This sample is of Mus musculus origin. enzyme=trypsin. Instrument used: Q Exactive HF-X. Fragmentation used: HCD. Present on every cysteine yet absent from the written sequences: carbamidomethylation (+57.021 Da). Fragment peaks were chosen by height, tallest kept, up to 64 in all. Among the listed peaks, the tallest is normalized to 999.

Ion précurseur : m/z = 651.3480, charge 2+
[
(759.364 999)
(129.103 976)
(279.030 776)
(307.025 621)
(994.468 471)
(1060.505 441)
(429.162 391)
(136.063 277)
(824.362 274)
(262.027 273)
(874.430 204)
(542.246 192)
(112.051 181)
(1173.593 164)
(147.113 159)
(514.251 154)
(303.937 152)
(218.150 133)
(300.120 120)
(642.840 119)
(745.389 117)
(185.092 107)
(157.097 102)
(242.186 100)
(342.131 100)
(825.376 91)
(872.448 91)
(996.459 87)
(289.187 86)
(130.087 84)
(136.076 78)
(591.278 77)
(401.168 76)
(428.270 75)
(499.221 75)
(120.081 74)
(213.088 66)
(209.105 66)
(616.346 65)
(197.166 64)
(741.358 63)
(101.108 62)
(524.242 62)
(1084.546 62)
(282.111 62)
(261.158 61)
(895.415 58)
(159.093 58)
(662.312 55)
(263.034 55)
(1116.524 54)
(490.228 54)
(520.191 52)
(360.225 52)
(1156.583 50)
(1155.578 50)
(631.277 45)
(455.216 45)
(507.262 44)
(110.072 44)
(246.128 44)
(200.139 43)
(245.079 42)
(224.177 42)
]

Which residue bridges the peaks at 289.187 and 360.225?
The gap equals 71.038 and corresponds to alanine (A), which has a residue mass of 71.037.

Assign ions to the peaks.
147.11  y1
218.15  y2
289.19  y3
360.23  y4
616.35  y6
745.39  y7
874.43  y8
1060.51  y9
1173.59  y10
242.19  b2
428.27  b3
507.26  b8++
1084.55  b9
1155.58  b10
129.10  y1-H2O
130.09  y1-NH3
200.14  y2-H2O
1156.58  y10-NH3
224.18  b2-H2O
996.46  b8-NH3
101.11  a1
642.84  parent-NH3++
159.09  imm. W

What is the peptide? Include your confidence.
KLWEEQQAAAK
Chance of being right: 99%
Next best: none
Further peaks fit a co-eluting peptide: SPDELPATGGDGGK, charge 2, m/z 650.81; its peaks: b2 185.09, y3 261.16, b3 300.12, b4 429.16, y6 490.23, b5 542.25, y7 591.28, y8 662.31, y9 759.36, y10 872.45, y12 1116.52